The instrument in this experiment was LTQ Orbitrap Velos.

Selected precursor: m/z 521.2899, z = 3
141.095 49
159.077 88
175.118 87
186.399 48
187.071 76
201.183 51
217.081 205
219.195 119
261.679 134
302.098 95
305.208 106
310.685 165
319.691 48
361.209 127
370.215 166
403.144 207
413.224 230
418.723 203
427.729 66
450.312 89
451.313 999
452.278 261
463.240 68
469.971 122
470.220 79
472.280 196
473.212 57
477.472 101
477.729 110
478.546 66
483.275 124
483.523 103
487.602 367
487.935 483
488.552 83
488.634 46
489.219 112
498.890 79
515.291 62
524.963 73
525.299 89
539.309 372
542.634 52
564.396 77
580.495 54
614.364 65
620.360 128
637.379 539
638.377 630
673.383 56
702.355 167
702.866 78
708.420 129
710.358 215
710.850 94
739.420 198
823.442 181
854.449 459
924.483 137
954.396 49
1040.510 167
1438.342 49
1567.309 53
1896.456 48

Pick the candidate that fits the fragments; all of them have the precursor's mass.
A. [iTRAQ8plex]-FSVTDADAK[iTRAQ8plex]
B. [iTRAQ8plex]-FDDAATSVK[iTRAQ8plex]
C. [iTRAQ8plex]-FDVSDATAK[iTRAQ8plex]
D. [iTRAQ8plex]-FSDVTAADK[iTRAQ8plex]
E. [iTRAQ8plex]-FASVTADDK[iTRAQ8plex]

Answer: A

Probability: 99%
Marked peaks: 159.077 is int DA-CO | 187.071 is int DA | 217.081 is int TD | 261.679 is y2^2 | 302.098 is int DAD | 305.208 is cleaved tag | 403.144 is int TDAD | 451.313 is y1 | 452.278 is b1 | 515.291 is precursor-H2O^3 | 539.309 is b2 | 620.360 is b3-H2O | 637.379 is y3 | 638.377 is b3 | 708.420 is y4 | 739.420 is b4 | 823.442 is y5 | 854.449 is b5 | 924.483 is y6 | 1040.510 is b7